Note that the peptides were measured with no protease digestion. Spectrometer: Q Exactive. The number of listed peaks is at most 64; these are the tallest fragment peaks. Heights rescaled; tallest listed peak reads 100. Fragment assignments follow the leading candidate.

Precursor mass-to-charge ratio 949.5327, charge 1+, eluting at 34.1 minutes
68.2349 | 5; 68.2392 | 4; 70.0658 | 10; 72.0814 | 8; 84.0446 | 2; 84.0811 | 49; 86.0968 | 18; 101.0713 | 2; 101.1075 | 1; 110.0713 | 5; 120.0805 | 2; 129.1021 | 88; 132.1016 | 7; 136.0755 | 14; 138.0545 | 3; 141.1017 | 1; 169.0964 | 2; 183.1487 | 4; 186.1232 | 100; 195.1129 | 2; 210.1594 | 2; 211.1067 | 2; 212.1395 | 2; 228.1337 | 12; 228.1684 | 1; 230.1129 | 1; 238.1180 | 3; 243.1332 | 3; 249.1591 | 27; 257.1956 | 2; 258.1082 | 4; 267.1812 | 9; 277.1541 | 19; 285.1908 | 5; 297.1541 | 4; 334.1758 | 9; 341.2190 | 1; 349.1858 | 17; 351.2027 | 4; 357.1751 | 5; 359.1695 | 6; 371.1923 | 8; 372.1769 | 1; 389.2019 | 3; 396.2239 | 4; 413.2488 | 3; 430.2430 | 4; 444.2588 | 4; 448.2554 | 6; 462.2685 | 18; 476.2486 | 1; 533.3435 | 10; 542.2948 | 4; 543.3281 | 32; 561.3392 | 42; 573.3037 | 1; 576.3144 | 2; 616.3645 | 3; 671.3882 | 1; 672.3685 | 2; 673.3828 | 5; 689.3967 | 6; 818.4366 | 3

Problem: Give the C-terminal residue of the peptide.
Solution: L/I, that is, leucine or isoleucine.

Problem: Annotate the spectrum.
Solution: y1 +I at 132.1016, y3 +QE at 389.2019, y5 +KV at 616.3645, y6 +G at 673.3828, b2 +LY at 277.1541, b3 +G at 334.1758, b4 +K at 462.2685, b5 +V at 561.3392, b6 +Q at 689.3967, b7 +E at 818.4366, y2-H2O at 243.1332, y3-H2O at 371.1923, b4-H2O at 444.2588, b5-H2O at 543.3281, b6-H2O at 671.3882, b6-NH3 at 672.3685, a2 at 249.1591, a5 at 533.3435, internal GKV at 285.1908, internal YGK at 349.1858, internal VQE at 357.1751, internal GKVQ at 413.2488, internal YGKV at 448.2554, immonium V at 72.0814, immonium E-H2O at 84.0446, immonium K-NH3 at 84.0811, immonium L/I at 86.0968, immonium Q at 101.0713, immonium K at 101.1075, immonium Y at 136.0755

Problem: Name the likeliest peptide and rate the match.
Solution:
1. LYGKVQEI, 99%

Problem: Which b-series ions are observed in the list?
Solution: b2, b3, b4, b5, b6 and b7.

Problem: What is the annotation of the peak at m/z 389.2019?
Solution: It is y3 at m/z 389.2019: the last 3 residues (QEI), charge 1+.